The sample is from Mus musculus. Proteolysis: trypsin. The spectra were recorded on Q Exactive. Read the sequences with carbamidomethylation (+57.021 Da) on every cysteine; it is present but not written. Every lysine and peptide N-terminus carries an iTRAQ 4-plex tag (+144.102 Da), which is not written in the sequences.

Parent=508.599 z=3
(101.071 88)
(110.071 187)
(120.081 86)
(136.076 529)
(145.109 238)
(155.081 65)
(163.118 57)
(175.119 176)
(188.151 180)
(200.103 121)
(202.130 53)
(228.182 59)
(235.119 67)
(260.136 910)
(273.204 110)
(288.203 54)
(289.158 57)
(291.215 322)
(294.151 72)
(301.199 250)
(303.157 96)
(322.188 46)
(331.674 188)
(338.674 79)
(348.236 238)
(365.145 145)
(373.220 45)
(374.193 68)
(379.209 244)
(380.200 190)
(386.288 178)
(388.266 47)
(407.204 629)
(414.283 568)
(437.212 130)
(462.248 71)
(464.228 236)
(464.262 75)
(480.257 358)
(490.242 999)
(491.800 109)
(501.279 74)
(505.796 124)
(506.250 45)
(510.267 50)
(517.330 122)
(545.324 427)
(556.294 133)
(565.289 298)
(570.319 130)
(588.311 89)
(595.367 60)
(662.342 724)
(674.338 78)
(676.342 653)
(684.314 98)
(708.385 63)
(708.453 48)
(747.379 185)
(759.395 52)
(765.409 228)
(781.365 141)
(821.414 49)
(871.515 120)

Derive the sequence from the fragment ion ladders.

Converting the precursor at m/z 508.599 (3+) to neutral mass gives 1522.775 Da.

y series, C-terminal end first, starting from the mass of water plus a proton (19.018):
y1 291.215: +272.197 = K(+144.10)
y2 348.236: +57.021 = G
y4 565.289: +217.053 = possibly C(+57.02) + G
y5 662.342: +97.053 = P
y6 759.395: +97.053 = P
Spacing between the final y ion and MH+: 764.39 = a gap that this step does not resolve

b series | from N-terminus | start H+ (1.007):
b1 202.130: +201.123 = G with the terminal +144.10
b2 301.199: +99.069 = V
b3 414.283: +113.084 = L/I
b4 545.324: +131.041 = M
b5 708.385: +163.061 = Y
b6 765.409: +57.024 = G

So far the sequence reads GVLMYGPP{217.053}GK, with masses in place of the unread parts. L stands for leucine or isoleucine, which have the same mass.

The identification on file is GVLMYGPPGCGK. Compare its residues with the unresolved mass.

217.053 = GC[Carbamidomethyl] (calculated 217.052)
Peptide mass: 1522.788 Da (calculated).

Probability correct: 0.90
Peaks accounted for: 291.215 is y1; 348.236 is y2; 565.289 is y4; 662.342 is y5; 331.674 is y5^2+; 759.395 is y6; 380.200 is y6^2+; 490.242 is y8^2+; 202.130 is b1; 301.199 is b2; 414.283 is b3; 545.324 is b4; 708.385 is b5; 765.409 is b6; 273.204 is a2; 386.288 is a3; 517.330 is a4; 155.081 is int GP; 136.076 is imm Y; 145.109 is whole tag